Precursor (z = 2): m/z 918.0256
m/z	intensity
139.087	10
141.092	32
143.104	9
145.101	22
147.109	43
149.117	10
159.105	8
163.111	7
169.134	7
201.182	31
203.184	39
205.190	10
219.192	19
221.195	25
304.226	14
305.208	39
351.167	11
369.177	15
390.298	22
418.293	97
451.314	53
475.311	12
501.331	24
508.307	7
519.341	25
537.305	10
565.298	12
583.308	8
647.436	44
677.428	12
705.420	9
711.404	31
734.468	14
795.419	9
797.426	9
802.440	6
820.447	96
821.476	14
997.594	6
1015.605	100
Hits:
- [+304.2054]-ITWDPPSSPVK[+304.2054], very strong
Modifications: an iTRAQ 8-plex tag on the N-terminus and an iTRAQ 8-plex tag on K11 | Theoretical neutral mass: 1834.0450 Da | Error: -4.6 ppm | Intensity explained: 60% | Backbone bonds with an ion: 7 of 10 | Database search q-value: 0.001
Fragment matches:
  305.208 whole tag
  369.177 int(PPSS)
  390.298 a1
  418.293 b1
  451.314 y1
  501.331 b2-H2O
  508.307 y7²⁺
  519.341 b2
  565.298 int(PPSSPV)
  647.436 y3
  677.428 a3
  705.420 b3
  734.468 y4
  802.440 b4-H2O
  820.447 b4
  997.594 y7-H2O
  1015.605 y7

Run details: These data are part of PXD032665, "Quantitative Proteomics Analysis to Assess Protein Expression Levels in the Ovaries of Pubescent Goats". Sample origin: Capra hircus. Conditions of this sample: strain: Anhui white goat; material: ovary; itraq mix: prepubertal and pubertal ovaries. Proteins were digested with trypsin. MS used: Q Exactive HF.